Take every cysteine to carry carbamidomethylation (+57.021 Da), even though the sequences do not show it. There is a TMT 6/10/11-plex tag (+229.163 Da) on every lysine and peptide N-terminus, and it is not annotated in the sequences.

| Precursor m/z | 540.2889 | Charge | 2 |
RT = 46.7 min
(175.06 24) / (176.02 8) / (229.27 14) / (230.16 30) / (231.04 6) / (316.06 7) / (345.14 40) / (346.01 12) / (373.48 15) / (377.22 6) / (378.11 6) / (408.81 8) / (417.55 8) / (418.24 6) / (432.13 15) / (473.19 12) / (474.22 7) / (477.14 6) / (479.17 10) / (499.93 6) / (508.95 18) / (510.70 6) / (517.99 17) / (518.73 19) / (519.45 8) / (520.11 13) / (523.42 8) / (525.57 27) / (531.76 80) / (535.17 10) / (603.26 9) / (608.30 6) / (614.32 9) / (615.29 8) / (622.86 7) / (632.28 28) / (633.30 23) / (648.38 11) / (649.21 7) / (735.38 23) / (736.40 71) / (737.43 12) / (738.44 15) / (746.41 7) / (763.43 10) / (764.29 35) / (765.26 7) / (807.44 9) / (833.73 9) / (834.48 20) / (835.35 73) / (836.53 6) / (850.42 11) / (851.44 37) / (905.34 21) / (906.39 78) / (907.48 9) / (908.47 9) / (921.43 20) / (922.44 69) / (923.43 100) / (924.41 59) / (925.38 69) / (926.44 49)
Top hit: DSLSMAAR
Assignment confidence: 99%
Mods: only the fixed ones
Molecular formula: C41[13C]4H79N12[15N]O15S
Calculated mass: 1078.5644 Da
Intensity explained: 15%
From protein: Phosphoribosylformylglycinamidine synthase (Pfas, Q5SUR0)
Residues: 803-810
Observed mass: 1078.563 Da
Residues the ladder does not order: none
Annotation: 175.06 is y1, 535.17 is y5, 648.38 is y6, 735.38 is y7, 345.14 is b1, 432.13 is b2, 632.28 is b4, 763.43 is b5, 834.48 is b6, 905.34 is b7, 614.32 is b4-H2O

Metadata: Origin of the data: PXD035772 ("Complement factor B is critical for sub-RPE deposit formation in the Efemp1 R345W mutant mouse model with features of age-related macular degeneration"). The sample was prepared from Mus musculus. Proteolysis: trypsin. Instrument used: Orbitrap Fusion Lumos. Fragmentation used: CID. Fragment m/z values are accurate only to about 0.5.